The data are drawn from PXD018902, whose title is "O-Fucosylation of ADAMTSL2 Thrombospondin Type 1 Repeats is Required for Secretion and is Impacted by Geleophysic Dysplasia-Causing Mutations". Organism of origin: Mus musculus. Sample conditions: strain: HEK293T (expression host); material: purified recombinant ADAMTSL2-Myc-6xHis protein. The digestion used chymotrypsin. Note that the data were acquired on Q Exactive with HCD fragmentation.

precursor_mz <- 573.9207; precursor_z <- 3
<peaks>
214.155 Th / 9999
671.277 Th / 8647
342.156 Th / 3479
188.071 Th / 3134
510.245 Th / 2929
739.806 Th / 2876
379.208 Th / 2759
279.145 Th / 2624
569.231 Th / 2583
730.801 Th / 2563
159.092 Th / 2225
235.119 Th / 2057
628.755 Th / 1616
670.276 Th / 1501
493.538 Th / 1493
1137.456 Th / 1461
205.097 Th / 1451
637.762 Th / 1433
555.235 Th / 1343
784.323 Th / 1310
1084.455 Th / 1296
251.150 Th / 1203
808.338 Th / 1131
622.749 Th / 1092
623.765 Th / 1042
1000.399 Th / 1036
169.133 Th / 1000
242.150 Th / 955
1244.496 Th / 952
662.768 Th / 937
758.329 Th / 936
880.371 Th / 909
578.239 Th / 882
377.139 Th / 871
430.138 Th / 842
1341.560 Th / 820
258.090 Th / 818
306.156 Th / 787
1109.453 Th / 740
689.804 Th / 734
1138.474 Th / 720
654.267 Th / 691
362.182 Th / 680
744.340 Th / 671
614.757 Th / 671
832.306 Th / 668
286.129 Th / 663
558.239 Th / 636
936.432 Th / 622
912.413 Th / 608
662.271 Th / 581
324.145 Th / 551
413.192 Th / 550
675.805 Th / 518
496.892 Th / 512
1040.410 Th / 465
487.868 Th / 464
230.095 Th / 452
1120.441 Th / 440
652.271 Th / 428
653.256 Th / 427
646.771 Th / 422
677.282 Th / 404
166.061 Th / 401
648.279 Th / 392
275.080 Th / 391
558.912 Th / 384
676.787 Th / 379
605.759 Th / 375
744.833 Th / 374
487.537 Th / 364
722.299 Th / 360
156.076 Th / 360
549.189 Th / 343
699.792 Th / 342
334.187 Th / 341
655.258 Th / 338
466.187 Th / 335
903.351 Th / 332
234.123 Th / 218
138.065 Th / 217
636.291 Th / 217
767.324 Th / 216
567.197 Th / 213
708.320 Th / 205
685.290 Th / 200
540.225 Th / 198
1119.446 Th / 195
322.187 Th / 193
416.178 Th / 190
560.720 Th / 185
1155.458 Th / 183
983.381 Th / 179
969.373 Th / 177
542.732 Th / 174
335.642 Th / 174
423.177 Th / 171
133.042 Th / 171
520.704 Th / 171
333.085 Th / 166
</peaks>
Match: [+57.0215]-AIHPC[+57.0215]GDKNC[+57.0215]PAHW, 70%
Interpreted peaks: y1 +W 205.097 | y2 +H 342.156 | y3 +A 413.192 | y4 +P 510.245 | y5 +C[+57.0215] 670.276 | y5(2+) 335.642 | y6 +N 784.323 | y7 +K 912.413 | y9 +GD 1084.455 | y9(2+) 542.732 | y10 +C[+57.0215] 1244.496 | y10(2+) 622.749 | y11(2+) +P 671.277 | y12(2+) +H 739.806 | y12(3+) 493.538 | b2 +[+57.0215]-AI 242.150 | b3 +H 379.208 | b5 +PC[+57.0215] 636.291 | b7 +GD 808.338 | b8 +K 936.432 | b10(2+) +NC[+57.0215] 605.759 | b12(2+) +PA 689.804 | b13(2+) +H 758.329 | y2-H2O 324.145 | y11-H2O(2+) 662.271 | y11-NH3(2+) 662.768 | y12-H2O(2+) 730.801 | a2 214.155 | internal PC[+57.0215]-CO 230.095 | internal HP 235.119 | internal IH 251.150 | internal PC[+57.0215] 258.090 | internal NC[+57.0215] 275.080 | internal PAH 306.156 | internal C[+57.0215]GD 333.085 | internal PC[+57.0215]GD 430.138 | internal C[+57.0215]PAH 466.187 | C(cam) immonium 133.042 | W immonium 159.092